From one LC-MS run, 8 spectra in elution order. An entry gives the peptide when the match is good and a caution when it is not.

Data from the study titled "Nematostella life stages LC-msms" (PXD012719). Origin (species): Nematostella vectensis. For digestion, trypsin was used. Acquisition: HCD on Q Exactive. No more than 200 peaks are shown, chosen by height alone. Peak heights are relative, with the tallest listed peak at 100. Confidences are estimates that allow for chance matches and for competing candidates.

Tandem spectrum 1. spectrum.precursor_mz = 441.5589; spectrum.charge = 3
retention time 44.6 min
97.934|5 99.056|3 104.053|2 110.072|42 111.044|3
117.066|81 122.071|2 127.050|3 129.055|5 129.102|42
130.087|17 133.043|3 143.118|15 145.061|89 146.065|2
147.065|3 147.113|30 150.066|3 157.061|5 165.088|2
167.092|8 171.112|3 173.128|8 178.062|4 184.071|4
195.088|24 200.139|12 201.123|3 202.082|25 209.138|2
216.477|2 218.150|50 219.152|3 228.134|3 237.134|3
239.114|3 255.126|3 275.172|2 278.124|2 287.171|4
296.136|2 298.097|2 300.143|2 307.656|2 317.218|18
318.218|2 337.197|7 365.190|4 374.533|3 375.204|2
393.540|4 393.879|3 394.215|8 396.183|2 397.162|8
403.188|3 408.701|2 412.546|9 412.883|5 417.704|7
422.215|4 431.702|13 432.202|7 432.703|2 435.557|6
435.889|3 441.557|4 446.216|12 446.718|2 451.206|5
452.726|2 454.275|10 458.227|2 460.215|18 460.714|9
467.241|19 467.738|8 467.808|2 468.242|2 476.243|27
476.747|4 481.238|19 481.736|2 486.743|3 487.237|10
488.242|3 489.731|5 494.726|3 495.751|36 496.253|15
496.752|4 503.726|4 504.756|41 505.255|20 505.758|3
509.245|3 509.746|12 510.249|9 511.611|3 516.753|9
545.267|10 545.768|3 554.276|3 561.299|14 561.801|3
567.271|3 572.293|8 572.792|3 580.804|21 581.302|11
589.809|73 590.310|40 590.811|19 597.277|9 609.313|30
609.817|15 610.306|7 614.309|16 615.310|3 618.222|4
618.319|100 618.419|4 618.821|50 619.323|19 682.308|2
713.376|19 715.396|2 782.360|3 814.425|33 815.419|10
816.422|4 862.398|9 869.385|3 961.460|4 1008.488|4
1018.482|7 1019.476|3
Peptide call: unknown

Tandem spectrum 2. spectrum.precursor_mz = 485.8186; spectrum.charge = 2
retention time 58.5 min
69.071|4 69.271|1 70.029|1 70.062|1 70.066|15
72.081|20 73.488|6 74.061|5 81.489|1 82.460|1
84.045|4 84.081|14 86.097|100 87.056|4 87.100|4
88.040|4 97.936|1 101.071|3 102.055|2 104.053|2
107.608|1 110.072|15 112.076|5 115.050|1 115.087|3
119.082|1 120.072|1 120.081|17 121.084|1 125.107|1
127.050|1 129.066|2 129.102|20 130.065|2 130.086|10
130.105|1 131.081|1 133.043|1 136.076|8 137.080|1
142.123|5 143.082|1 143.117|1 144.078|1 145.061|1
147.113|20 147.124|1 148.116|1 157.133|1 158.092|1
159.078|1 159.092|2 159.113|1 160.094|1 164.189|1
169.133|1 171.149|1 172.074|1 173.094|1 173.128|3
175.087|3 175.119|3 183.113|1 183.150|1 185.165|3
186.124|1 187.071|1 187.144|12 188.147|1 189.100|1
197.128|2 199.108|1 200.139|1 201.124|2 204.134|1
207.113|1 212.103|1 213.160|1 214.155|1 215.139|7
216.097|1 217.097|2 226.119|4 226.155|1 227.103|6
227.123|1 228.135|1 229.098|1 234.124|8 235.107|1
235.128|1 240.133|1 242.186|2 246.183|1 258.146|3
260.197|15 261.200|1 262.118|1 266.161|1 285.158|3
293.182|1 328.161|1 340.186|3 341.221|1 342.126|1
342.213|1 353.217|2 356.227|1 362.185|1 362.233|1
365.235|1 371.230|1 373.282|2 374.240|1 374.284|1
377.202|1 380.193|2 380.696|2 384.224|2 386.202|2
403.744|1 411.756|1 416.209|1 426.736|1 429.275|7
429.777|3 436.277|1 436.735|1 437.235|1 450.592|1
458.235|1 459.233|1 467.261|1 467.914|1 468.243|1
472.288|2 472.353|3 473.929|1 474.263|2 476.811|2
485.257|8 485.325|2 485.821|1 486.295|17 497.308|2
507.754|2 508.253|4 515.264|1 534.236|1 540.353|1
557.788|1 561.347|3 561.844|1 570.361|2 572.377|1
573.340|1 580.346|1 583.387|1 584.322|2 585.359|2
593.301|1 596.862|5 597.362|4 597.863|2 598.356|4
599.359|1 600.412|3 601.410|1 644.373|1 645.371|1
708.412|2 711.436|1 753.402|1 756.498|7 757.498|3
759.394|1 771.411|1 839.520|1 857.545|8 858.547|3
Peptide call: none found

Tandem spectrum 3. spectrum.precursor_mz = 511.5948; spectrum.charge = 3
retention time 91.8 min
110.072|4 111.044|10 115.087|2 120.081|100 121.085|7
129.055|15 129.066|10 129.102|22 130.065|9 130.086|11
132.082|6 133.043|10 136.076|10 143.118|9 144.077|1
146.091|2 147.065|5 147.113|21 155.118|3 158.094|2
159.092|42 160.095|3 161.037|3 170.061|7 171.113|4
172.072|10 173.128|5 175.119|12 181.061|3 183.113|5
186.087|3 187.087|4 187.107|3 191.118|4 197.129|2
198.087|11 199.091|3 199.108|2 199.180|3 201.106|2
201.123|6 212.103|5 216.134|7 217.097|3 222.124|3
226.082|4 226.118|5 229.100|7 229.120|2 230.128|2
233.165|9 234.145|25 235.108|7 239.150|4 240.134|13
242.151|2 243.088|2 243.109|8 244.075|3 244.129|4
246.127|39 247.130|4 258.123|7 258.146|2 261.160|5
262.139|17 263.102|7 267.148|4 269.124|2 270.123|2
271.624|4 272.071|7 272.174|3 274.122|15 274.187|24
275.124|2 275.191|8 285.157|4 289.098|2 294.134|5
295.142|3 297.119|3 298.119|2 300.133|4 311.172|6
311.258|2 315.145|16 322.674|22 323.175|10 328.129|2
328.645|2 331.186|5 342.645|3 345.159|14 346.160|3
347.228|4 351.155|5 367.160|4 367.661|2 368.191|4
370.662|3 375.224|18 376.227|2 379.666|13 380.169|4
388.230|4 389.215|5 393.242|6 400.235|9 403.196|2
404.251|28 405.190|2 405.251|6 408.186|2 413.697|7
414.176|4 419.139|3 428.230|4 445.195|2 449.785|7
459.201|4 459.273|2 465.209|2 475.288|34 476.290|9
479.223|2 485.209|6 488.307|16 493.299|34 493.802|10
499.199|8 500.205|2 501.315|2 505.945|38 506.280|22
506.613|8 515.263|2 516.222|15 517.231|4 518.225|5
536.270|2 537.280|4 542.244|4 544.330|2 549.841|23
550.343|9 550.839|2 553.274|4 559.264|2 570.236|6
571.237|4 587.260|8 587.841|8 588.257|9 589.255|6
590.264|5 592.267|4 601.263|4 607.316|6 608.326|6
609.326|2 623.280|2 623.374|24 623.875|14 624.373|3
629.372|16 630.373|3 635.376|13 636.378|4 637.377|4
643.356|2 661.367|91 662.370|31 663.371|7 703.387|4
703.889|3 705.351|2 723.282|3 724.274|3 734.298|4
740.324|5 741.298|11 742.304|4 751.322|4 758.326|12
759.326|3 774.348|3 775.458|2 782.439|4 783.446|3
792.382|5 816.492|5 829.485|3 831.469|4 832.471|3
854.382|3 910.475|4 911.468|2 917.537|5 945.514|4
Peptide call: QKYDTDFFILDK
Reliability: fairly high
Other possibilities: -
Formula: C72H105N15O22
Taxon: Nematostella vectensis
Marked peaks: 147.113 is y1, 262.139 is y2, 375.224 is y3, 488.307 is y4, 635.376 is y5, 782.439 is y6, 751.322 is b6, 129.102 is y1-H2O, 130.086 is y1-NH3, 244.129 is y2-H2O, 239.150 is b2-H2O, 240.134 is b2-NH3, 120.081 is b2-H2O^2, 403.196 is b3-NH3, 518.225 is b4-NH3, 734.298 is b6-NH3, 367.160 is b6-H2O^2, 136.076 is Imm-Y, 367.661 is b6-H2O^2+i, 376.227 is y3+i, 636.378 is y5+i, 783.446 is y6+i
Probable co-eluting peptide: C(cam)LANGANGIWAGLSK, charge 3, m/z 511.26; its peaks: 234.145 is y2, 274.122 is b2, 345.159 is b3, 347.228 is y3, 404.251 is y4, 459.201 is b4, 475.288 is y5, 516.222 is b5, 587.260 is b6, 661.367 is y6, 758.326 is b8, 831.469 is y8, 945.514 is y9

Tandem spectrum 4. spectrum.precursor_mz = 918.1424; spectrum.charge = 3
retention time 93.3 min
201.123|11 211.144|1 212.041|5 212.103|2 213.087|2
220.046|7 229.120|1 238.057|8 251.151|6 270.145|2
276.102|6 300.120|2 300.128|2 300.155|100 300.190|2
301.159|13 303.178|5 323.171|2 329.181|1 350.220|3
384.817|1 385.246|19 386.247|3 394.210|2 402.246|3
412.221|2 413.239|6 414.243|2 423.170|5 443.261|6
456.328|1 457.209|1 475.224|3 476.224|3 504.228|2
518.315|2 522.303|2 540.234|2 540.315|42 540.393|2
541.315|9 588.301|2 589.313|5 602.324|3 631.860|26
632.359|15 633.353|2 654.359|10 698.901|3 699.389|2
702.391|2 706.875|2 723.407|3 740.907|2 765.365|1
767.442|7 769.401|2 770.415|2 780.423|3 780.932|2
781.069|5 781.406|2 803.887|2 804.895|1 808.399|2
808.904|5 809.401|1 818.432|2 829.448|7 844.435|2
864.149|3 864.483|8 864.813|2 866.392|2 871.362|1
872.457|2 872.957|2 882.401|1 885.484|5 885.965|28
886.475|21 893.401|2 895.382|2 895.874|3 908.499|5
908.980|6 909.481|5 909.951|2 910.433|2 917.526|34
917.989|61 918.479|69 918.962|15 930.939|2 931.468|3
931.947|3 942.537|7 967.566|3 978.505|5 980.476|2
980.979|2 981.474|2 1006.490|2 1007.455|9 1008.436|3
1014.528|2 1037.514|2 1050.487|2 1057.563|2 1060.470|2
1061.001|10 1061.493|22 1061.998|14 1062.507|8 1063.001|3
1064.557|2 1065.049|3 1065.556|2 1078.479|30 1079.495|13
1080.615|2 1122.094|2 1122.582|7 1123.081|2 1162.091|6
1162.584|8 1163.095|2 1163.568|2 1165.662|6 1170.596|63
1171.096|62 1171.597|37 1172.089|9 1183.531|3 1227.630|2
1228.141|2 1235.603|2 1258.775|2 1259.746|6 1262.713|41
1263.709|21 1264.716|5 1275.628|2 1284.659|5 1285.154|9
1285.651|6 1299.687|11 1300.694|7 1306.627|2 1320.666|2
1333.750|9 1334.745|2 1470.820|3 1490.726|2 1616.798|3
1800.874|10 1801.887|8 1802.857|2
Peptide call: unidentified
Seems to contain ions of: M(ox)QFLGYHLNIAEVGAR, charge 2, m/z 917.97; its peaks: 276.102 is b2, 303.178 is y3, 402.246 is y4, 423.170 is b3, 602.324 is y6, 829.448 is y8, 893.401 is b7, 942.537 is y9, 1299.687 is y12

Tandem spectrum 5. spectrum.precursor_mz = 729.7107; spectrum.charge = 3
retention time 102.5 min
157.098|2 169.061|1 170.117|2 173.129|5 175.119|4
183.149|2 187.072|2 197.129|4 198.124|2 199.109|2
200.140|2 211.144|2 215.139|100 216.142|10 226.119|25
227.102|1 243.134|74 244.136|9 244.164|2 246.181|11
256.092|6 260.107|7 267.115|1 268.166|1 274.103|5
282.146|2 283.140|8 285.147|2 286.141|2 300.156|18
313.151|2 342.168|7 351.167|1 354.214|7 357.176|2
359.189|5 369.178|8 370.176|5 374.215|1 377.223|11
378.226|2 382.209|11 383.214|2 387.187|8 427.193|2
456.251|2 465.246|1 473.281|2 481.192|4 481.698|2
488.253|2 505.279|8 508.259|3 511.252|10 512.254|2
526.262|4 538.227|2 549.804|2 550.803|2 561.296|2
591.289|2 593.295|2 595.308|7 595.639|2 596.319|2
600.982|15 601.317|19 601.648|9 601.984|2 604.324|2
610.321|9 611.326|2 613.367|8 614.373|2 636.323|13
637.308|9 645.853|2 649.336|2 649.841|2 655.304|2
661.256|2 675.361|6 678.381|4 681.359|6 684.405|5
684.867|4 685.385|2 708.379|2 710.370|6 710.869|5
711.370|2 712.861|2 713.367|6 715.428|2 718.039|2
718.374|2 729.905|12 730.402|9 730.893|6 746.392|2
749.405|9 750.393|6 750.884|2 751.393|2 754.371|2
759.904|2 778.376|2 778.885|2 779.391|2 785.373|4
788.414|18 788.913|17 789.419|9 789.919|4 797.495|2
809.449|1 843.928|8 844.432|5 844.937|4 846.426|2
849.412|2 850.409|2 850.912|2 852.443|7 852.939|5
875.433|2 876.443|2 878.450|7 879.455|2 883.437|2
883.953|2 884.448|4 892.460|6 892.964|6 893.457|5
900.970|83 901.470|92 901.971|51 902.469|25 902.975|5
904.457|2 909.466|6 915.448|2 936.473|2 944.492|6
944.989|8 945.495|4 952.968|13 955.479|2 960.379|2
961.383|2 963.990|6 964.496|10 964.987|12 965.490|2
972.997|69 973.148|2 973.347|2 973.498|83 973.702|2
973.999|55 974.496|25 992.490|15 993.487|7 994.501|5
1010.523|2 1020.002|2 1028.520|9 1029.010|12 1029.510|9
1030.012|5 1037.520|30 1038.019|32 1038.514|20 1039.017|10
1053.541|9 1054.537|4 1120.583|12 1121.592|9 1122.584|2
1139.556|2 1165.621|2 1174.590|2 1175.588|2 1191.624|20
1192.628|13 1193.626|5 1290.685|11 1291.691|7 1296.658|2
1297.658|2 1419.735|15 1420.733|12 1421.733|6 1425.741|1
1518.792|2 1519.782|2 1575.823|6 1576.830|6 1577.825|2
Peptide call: not identified

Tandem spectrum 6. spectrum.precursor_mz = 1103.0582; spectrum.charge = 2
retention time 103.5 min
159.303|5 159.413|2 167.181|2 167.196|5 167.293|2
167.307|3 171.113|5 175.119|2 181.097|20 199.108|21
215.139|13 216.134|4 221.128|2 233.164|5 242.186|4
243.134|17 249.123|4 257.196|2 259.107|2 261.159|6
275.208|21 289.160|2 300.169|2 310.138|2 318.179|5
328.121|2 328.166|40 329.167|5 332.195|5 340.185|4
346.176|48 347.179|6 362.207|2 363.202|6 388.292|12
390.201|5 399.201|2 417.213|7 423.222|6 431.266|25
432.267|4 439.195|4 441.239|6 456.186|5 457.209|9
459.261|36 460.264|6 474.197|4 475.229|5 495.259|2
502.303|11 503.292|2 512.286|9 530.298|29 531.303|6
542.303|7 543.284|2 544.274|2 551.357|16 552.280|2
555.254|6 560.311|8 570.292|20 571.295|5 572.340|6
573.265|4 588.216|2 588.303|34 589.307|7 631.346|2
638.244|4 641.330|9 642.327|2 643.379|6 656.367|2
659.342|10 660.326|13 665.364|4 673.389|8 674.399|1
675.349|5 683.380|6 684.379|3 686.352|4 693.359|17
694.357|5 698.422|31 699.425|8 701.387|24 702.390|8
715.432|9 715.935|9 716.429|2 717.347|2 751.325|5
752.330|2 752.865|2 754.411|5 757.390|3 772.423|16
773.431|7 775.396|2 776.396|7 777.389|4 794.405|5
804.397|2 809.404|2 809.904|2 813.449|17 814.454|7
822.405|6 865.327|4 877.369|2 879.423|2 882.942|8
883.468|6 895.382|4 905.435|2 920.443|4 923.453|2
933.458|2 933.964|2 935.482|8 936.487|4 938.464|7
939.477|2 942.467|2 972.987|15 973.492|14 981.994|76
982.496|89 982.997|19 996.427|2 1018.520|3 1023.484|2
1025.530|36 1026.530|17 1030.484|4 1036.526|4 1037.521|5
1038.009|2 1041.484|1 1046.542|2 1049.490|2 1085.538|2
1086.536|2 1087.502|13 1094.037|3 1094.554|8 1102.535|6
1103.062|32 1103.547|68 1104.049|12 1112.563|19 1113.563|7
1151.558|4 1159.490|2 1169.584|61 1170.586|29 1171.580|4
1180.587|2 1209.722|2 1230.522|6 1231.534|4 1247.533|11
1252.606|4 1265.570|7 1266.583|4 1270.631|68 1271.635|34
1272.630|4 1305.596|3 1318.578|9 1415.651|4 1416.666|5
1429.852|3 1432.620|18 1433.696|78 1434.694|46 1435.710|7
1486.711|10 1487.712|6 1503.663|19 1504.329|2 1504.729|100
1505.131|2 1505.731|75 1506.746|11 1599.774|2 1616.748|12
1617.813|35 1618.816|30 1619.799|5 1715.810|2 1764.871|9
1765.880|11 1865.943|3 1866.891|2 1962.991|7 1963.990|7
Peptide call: none found
Seems to contain ions of: EFGGTVLANAC(cam)GPC(cam)IGQWNR, charge 2, m/z 1104.01; its peaks: 175.119 is y1, 289.160 is y2, 775.396 is b8, 1030.484 is y8, 1247.533 is y10, 1318.578 is y11, 1432.620 is y12, 1503.663 is y13, 1616.748 is y14, 1715.810 is y15

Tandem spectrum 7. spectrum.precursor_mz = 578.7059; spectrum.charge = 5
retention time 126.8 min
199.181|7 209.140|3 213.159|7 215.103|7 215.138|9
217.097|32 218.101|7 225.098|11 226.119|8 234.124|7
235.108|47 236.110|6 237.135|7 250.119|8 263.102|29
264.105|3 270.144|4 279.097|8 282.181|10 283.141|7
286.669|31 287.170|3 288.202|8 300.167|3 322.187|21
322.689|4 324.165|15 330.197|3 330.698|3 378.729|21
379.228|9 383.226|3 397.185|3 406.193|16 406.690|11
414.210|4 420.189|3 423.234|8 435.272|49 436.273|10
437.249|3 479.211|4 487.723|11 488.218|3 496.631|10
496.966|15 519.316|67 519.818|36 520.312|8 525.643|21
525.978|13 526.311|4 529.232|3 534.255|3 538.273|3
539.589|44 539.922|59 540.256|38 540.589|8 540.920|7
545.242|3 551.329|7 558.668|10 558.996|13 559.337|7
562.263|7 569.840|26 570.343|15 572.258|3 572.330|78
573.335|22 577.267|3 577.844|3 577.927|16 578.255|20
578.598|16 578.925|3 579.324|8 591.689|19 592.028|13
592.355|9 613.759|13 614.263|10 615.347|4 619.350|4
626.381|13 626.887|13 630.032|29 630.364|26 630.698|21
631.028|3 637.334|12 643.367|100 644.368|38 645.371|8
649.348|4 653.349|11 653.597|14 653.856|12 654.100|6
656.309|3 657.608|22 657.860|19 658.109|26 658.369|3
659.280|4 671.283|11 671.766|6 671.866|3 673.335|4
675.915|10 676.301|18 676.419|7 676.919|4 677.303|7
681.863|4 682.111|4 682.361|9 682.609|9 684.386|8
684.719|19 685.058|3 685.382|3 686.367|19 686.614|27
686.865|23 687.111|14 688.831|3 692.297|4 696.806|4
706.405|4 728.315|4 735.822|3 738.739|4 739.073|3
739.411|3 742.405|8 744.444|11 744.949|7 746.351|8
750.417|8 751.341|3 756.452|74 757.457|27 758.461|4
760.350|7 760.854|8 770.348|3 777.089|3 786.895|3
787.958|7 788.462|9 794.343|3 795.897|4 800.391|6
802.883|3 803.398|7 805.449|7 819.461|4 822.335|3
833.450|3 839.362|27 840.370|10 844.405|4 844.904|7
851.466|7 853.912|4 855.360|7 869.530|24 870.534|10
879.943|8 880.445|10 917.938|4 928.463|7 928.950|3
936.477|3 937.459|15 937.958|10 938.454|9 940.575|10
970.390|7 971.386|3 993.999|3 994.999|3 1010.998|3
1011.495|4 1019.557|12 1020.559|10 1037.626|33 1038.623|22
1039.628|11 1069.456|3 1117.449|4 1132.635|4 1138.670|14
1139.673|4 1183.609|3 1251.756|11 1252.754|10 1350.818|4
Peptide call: no reliable match

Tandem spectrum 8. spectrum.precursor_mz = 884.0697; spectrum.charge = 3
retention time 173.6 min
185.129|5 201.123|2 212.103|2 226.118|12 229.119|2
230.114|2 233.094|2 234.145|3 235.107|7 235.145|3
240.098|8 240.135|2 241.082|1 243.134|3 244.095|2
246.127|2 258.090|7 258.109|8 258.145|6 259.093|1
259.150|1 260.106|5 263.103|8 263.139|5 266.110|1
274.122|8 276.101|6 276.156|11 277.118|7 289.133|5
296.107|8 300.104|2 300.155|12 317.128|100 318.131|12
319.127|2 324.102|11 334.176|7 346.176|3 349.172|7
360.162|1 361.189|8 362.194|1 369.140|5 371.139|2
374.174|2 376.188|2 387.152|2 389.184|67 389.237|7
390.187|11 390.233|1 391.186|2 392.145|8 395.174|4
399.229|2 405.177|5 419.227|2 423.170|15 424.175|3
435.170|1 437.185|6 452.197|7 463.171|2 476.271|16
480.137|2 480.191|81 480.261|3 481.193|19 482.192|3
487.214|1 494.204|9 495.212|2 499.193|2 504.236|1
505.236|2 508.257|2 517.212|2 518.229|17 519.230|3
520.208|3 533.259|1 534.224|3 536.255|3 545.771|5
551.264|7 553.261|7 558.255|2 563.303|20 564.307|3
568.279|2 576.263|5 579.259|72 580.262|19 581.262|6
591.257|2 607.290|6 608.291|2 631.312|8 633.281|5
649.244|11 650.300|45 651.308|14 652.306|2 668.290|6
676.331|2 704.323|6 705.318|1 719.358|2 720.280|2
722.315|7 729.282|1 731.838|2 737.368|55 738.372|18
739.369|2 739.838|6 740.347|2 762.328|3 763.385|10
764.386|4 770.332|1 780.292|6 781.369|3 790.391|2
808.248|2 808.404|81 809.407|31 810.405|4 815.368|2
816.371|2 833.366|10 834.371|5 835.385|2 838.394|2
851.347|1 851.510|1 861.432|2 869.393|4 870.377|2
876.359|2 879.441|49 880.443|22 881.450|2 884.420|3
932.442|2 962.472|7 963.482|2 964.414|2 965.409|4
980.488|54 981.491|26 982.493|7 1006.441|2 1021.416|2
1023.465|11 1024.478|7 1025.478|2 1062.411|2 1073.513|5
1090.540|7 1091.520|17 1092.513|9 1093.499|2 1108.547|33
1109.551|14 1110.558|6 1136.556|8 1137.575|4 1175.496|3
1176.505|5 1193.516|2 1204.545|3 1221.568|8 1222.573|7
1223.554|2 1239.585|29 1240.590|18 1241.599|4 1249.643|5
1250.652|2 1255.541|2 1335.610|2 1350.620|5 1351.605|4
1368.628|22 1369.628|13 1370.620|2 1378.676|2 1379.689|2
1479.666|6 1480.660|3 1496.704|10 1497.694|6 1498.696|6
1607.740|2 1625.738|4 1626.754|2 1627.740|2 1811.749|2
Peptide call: unidentified